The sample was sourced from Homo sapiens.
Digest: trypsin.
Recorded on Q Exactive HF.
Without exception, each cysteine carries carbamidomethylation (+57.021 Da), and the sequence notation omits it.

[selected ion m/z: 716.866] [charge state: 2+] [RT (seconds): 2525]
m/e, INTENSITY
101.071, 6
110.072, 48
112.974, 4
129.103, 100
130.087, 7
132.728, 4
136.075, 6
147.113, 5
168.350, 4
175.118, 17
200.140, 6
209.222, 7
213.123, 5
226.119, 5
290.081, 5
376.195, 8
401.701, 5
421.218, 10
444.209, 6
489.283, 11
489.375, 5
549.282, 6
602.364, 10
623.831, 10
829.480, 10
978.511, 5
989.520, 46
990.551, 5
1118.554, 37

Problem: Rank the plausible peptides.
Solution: DAKECLNLLSNR [0.99]

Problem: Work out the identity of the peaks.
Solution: y1+ = 175.118 | y3+ = 376.195 | b4+ = 444.209 | y4+ = 489.283 | y5+ = 602.364 | y10++ = 623.831 | y7+ = 829.480 | y8+ = 989.520 | y9+ = 1118.554

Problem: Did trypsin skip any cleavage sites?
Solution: 1; cleavage was missed after K3.

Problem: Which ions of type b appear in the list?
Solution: b4.

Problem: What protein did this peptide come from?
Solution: Metaxin-3 (MTX3, Q5HYI7), residues 172 to 183.

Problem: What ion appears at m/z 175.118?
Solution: For m/z 175.118, the assignment is y1+: the last residue (R), charge 1+.